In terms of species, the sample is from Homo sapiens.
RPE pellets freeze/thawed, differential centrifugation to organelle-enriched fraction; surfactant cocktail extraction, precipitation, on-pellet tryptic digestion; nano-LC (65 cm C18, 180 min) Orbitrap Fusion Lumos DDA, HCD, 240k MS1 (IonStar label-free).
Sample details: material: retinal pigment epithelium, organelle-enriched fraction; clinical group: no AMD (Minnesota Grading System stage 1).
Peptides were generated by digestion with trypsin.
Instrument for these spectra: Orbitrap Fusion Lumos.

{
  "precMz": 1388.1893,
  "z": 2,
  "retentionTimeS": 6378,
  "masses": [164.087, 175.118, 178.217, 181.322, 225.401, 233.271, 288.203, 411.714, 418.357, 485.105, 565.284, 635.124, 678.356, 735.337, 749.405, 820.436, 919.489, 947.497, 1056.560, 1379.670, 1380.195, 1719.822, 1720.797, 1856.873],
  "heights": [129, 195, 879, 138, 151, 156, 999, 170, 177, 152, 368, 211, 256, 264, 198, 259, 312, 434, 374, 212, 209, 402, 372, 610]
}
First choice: C(pyrocam)PKPVIAAVHGGC(cam)IGGGVDLVTAC(cam)DIR - very weak, 35%
Neutral mass: 2774.364 Da
Peaks accounted for:
- 175.118: y1
- 288.203: y2
- 565.284: b5
- 678.356: b6
- 735.337: y6
- 749.405: b7
- 820.436: b8
- 919.489: b9
- 947.497: y8
- 1056.560: b10
- 1379.670: parent-NH3++
- 1719.822: y17
- 1856.873: y18